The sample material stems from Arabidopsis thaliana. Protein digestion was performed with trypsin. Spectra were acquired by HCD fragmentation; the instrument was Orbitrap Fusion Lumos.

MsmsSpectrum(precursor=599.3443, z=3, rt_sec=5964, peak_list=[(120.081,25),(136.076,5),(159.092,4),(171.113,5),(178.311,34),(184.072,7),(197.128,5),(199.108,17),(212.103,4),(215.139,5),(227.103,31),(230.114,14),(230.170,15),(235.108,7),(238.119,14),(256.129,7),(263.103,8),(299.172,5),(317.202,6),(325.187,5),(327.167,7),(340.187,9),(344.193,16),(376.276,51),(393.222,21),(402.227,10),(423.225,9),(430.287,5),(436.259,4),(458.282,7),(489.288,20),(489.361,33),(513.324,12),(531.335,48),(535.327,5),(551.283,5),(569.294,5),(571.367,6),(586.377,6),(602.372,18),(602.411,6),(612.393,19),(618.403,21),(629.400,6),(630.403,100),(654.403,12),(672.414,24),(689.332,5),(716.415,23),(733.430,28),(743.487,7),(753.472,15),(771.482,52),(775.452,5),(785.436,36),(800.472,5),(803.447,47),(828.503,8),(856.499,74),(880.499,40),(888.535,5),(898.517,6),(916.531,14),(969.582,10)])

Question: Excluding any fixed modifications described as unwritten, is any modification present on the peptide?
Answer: Yes. Modification(s): a TMT 6/10/11-plex tag on the N-terminus and a TMT 6/10/11-plex tag on K12.

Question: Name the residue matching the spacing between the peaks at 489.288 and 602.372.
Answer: Observed 113.084, residue mass 113.084, matched to leucine or isoleucine (L/I).

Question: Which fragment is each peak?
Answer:
| m/z | ion |
|---|---|
| 376.276 | y1 +K[TMT6plex] |
| 489.361 | y2 +L |
| 618.403 | y3 +E |
| 733.430 | y4 +D |
| 880.499 | y5 +F |
| 317.202 | b1 +[TMT6plex]-S |
| 489.288 | b3 +AT |
| 602.372 | b4 +I |
| 716.415 | b5 +N |
| 803.447 | b6 +S |
| 916.531 | b7 +I |
| 785.436 | b6-H2O |
| 898.517 | b7-H2O |
| 775.452 | a6 |
| 888.535 | a7 |
| 120.081 | immonium F |
| 230.170 | whole tag |

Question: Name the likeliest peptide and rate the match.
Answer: {"[TMT6plex]-SATINSIFDELK[TMT6plex]": "firm, 99%"}

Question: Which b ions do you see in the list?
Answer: b1, b3, b4, b5, b6 and b7.

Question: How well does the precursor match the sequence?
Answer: The expected m/z is 599.3450, making the error -1.2 ppm.

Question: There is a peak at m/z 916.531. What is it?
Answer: At m/z 916.531: b7, corresponding to the first 7 residues (SATINSI), charge 1+.

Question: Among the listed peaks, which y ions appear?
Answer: y1, y2, y3, y4 and y5.